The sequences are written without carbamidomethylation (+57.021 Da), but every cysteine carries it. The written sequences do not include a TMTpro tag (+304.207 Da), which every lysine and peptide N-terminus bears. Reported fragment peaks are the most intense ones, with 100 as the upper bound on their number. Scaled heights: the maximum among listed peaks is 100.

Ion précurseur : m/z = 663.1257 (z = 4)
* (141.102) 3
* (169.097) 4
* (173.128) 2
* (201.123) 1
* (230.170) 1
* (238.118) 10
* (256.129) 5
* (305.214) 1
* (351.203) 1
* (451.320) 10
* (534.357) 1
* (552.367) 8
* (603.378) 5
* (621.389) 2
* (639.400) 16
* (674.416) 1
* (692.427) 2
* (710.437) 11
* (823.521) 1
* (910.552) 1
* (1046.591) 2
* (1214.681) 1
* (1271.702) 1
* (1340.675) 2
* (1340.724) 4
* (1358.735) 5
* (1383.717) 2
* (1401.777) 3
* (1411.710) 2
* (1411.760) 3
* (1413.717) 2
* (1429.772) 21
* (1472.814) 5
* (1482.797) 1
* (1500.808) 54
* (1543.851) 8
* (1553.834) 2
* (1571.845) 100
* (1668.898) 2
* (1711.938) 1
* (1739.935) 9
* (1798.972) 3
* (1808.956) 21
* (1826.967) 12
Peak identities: y1 +K = 451.320 | y2 +T = 552.367 | y3 +S = 639.400 | y4 +A = 710.437 | y5 +L = 823.521 | y6 +S = 910.552 | b7 = 1046.591 | b9 +PA = 1214.681 | b10 +G = 1271.702 | b11 +S = 1358.735 | b12 +A = 1429.772 | b13 +A = 1500.808 | b14 +A = 1571.845 | b15 +P = 1668.898 | b16 +A = 1739.935 | b17 +S = 1826.967 | y2-H2O = 534.357 | y3-H2O = 621.389 | y4-H2O = 692.427 | b11-H2O = 1340.724 | b12-H2O = 1411.760 | b13-H2O = 1482.797 | b14-H2O = 1553.834 | b17-H2O = 1808.956 | a12 = 1401.777 | a13 = 1472.814 | a14 = 1543.851 | a16 = 1711.938 | a17 = 1798.972 | PA-CO internal = 141.102 | PA internal = 169.097 | SL-CO internal = 173.128 | SL internal = 201.123 | PAS-H2O internal = 238.118 | PAS internal = 256.129 | intact tag = 305.214
Match: SVSSRPQPAGSAAAPASLASTK - 99%
PTMs: only the fixed ones | Calculated mass: 2648.4743 Da | Precursor mass error: -0.2 ppm | Matched intensity: 95% | From protein: Synergin gamma (Synrg, Q9JKC9)

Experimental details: The material is from Rattus norvegicus. Conditions of this sample: material: hippocampus; time: aged (70 weeks old at start); tmt mix: ethanol gavage and water gavage rats; fraction: 8. Digested with trypsin. MS instrument: Q Exactive HF.